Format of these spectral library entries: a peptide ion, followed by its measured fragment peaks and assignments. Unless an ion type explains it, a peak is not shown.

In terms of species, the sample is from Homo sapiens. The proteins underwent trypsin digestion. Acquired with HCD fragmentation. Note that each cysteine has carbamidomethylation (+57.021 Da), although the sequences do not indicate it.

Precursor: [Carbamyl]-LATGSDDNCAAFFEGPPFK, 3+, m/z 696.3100
102.055; 5% [immonium E]
120.081; 100% [immonium F]
129.102; 51% [a_1]
130.086; 5% [y_1-NH3]
133.043; 4% [immonium C(cam)]
147.113; 4% [y_1]
157.097; 38% [b_1]
228.134; 22% [b_2]
329.181; 4% [b_3]
361.135; 4% [internal TGSD]
391.234; 4% [y_3]
488.287; 26% [y_4]
545.308; 28% [y_5]
674.349; 18% [y_6]
821.416; 27% [y_7]
968.483; 17% [y_8]
1039.523; 20% [y_9]
1110.552; 8% [y_10]
Conf.: 0.99